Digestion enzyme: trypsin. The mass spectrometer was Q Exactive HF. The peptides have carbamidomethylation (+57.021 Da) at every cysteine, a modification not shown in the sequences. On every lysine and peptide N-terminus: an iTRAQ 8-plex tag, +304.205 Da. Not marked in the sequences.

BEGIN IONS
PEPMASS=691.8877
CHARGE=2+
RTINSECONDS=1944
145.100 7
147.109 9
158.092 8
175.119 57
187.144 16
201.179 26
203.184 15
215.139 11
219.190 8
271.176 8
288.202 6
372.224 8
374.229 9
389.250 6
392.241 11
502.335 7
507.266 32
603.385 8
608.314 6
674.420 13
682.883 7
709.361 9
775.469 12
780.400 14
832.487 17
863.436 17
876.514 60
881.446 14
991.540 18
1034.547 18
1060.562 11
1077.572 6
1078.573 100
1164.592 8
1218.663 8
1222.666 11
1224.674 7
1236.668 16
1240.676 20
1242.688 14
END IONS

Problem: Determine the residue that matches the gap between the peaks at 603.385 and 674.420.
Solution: With a residue mass of 71.037, alanine (A) matches the gap of 71.035.

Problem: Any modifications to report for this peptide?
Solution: No, there is none to report.

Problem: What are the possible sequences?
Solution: SDTTATLTIR, probability 99%

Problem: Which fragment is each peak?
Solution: {"158.09": "y1-NH3", "175.12": "y1", "187.14": "internal TL-CO", "215.14": "internal TL", "271.18": "y2-NH3", "288.20": "y2", "372.22": "y3-NH3", "389.25": "y3", "392.24": "b1", "502.34": "y4", "507.27": "b2", "603.39": "y5", "608.31": "b3", "674.42": "y6", "682.88": "precursor-H2O 2+", "709.36": "b4", "775.47": "y7", "780.40": "b5", "863.44": "b6-H2O", "876.51": "y8", "881.45": "b6", "991.54": "y9", "1077.57": "b8-H2O"}